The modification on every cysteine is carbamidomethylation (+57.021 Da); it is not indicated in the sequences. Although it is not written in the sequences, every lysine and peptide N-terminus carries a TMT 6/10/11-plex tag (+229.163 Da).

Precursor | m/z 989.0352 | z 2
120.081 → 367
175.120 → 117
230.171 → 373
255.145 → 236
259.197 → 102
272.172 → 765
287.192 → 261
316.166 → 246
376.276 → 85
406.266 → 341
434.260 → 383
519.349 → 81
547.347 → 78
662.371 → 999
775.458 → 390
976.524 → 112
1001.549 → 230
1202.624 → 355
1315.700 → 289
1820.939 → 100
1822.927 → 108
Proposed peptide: GFIDLPEFPFALEPR - 99%
Mods: only the fixed ones
Theoretical neutral mass: 1976.0610 Da
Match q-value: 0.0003
Protein match: Betaine--homocysteine S-methyltransferase 1 (bhmt, Q32LQ4)
Taxon: Danio rerio
Neutral mass: 1976.056 Da
Termini: one end was not made by the enzyme
Residues the ladder does not order: P6-E7, F8-E13
Explained peaks:
120.08 immonium F
175.12 y1
230.17 intact tag
255.15 y2-NH3
259.20 a1
272.17 y2
287.19 b1
316.17 int. PFA
406.27 a2
434.26 b2
519.35 a3
547.35 b3
662.37 b4
775.46 b5
976.52 y8
1001.55 b7
1202.62 y10
1315.70 y11

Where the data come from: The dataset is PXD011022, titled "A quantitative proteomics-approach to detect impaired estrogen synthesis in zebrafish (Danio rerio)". The sample analysed here came from Danio rerio. Sample conditions: material: liver; time: 21 days exposure. Peptides were produced with trypsin as the protease. Spectrometer: Q Exactive.